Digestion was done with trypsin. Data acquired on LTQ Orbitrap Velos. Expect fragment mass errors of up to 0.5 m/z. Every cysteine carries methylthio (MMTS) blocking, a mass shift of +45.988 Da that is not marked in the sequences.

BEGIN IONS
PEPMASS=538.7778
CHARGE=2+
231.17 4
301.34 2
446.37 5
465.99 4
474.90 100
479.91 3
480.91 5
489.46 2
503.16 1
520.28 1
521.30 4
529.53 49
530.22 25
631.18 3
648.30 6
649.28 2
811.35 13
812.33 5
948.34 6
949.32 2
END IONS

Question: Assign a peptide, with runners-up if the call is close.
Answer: KHYSDLSAR [99%]

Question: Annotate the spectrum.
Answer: y8++ (474.90) | precursor-H2O++ (529.53) | y7 (811.35) | y6 (648.30) | y8 (948.34) | y4 (446.37) | y7 M+1 (812.33) | y8 M+1 (949.32) | y6 M+1 (649.28)

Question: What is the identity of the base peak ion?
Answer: Ion y8++ is the peak at m/z 474.90: the last 8 residues (HYSDLSAR), charge 2+.

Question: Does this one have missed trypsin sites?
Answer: 1 (after K1).

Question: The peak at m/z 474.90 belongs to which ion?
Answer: Peak m/z 474.90 -> y8++: the last 8 residues (HYSDLSAR), charge 2+.

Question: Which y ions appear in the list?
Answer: y4, y6, y7 and y8.